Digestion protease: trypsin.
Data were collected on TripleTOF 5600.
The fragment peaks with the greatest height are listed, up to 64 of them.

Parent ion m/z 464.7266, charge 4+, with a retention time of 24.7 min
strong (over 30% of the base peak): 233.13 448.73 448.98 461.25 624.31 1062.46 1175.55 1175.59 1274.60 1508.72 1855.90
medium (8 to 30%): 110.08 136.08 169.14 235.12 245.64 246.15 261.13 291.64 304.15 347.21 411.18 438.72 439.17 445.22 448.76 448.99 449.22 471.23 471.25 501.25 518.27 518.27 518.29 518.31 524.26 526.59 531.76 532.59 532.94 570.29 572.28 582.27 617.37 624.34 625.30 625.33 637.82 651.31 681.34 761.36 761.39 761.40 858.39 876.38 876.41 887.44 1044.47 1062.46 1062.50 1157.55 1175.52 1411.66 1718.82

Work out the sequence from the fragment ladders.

Neutral precursor mass: 1854.877 Da, from m/z 464.7266 at charge 4+.

y fragments, read from the C-terminus, starting with one water and one proton (19.018):
y2 246.15: +227.13 = tentatively A + R, or L/I + N, or Q + V, order unknown
y3 347.21: +101.06 = T
y4 461.25: +114.04 = N
y5 624.31: +163.06 = Y
y6 761.36: +137.05 = H
y7 876.38: +115.02 = D
y? 1062.46: +186.08 = tentatively W, or A + D, or E + G, order unknown
y? 1175.55: +113.09 = L/I
y? 1274.60: +99.05 = V
y? 1411.66: +137.06 = H
y? 1508.72: +97.06 = P
Going from the last y ion to the whole peptide (MH+): 347.16 = a gap that this step does not resolve

Here is the b series, read from the N-terminus and starting from a proton (1.007):
b2 261.13: +260.12 = tentatively L/I + M(+15.99), or P + Y, order unknown
b4 445.22: +184.09 = tentatively P + S, order unknown
b5 582.27: +137.05 = H
b6 681.34: +99.07 = V

The complement of y 1508.72 lies 87.04 from b 261.13: S

That gives <gap 260.12>SPHVL<gap 186.08>DHYNT<gap 227.13>; these steps do not settle the rest. Each L may be isoleucine.

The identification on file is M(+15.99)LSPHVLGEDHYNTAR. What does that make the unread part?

260.12 = M(+15.99)L (calculated 260.119)
186.08 = GE (calculated 186.064)
227.13 = AR (calculated 227.138)
Total: 1854.868 Da calculated, 1854.877 Da from the precursor.

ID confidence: near certain
Labelled peaks: 1062.46 y9 | 1175.55 y10 | 624.31 y5 | 448.73 parent-CH4SO^4+ | 461.25 y4 | 1855.90 parent | 1508.72 y13 | 233.13 a2 | 1274.60 y11 | 448.98 parent-CH4SO^4+ 13C | 471.23 y12^3+ | 637.82 y11^2+ | 518.27 b5-CH4SO | 582.27 b5 | 1044.47 y9-H2O | 1157.55 y10-H2O | 235.12 int. PH | 532.59 y14^3+ | 438.72 y7^2+ | 347.21 y3 | 445.22 b4 | 681.34 b6 | 876.38 y7 | 1411.66 y12 | 304.15 y5-NH3^2+ | 246.15 y2 | 858.39 y7-H2O | 261.13 b2 | 570.29 y15^3+ | 761.36 y6 | 291.64 b5^2+